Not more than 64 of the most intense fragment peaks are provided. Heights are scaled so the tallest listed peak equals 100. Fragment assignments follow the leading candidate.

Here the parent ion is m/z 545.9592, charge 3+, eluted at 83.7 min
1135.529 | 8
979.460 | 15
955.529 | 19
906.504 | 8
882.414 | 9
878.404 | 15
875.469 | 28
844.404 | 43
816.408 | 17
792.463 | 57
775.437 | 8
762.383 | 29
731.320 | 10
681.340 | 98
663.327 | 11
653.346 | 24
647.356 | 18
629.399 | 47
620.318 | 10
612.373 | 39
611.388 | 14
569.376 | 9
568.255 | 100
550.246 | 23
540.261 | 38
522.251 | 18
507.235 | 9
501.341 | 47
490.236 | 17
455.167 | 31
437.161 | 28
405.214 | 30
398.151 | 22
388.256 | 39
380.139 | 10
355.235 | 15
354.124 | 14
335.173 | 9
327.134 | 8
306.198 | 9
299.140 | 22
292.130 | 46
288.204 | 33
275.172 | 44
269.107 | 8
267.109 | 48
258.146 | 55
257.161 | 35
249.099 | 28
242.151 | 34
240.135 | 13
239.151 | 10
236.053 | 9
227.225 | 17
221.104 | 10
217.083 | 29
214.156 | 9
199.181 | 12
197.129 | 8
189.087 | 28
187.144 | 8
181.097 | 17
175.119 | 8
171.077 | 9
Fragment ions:
275.172  y2
388.256  y3
501.341  y4
629.399  y5
792.463  y6
955.529  y7
267.109  b2
398.151  b3
455.167  b4
568.255  b5
681.340  b6
844.404  b7
1135.529  b9
257.161  y2-H2O
258.146  y2-NH3
612.373  y5-NH3
775.437  y6-NH3
249.099  b2-H2O
380.139  b3-H2O
437.161  b4-H2O
550.246  b5-H2O
663.327  b6-H2O
540.261  a5
653.346  a6
816.408  a7
214.156  int(QL-CO)
242.151  int(QL)
269.107  int(HM)
292.130  int(YQ)
299.140  int(YY-CO)
327.134  int(YY)
355.235  int(QLI)
405.214  int(YQL)
Match: EHMGLLYYQLIQK
Estimated confidence: very high, 99%
Could also be: none
Modified residues: none | Error: +4.1 ppm | Share of listed intensity explained: 71% | Cleavages seen: 10 of 12 | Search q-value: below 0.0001 | Source protein: Eukaryotic translation initiation factor 4 gamma 3 isoform X1 (eif4g3a, A0A8M3BDQ6) | Location: 1404-1416 | Organism: Danio rerio | Order not fixed by the main ion series: E1-H2, Q12-K13

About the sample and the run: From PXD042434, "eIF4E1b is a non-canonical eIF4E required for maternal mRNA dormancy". Organism(s): Danio rerio. Protease for the digest: trypsin. Fragmentation by HCD.